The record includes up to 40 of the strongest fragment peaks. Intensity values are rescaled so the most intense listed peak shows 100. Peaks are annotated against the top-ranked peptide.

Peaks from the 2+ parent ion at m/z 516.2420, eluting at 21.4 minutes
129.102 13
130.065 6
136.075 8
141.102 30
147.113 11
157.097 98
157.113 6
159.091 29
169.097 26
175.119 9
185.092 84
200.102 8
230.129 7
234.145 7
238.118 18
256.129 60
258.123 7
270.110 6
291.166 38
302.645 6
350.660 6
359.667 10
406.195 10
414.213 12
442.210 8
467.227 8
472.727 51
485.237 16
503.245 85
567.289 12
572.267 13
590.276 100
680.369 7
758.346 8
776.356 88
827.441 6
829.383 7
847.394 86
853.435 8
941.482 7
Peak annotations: y1 (147.113), y2 (234.145), y3 (291.166), y4 (406.195), y5 (503.245), y6 (590.276), y7 (776.356), y8 (847.394), y9^2+ (472.727), b2 (185.092), b3 (256.129), b4 (442.210), y1-18 (129.102), y5-18 (485.237), y6-18 (572.267), y7-18 (758.346), y8-18 (829.383), b3-18 (238.118), a2 (157.097), a4 (414.213), int PA-28 (141.102), int PA (169.097), int AW-28 (230.129), int AW (258.123), int PDG (270.110), immonium W (159.091)
Peptide call: SPAWSPDGSK 99%
Modified residues: none
Formula: C45H66N12O16
Calculated mass: 1030.4720 Da
Mass error: -2.4 ppm
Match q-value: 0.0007
From protein: Tol-Pal system protein TolB (tolB, P0A857)
Protein positions: 204-213
Organism: Escherichia coli
Termini: one end was not made by the enzyme

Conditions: Species listed for the study: Escherichia coli and Saccharomyces cerevisiae. Sample conditions: material: recombinant Trx-Pol32 RBM (aa 248-264) fusion protein expressed in E. coli; treatment: in vitro kinase reaction with TAP-tagged Rim11. enzyme=trypsin. Spectra from Orbitrap Exploris 480, fragmentation method HCD.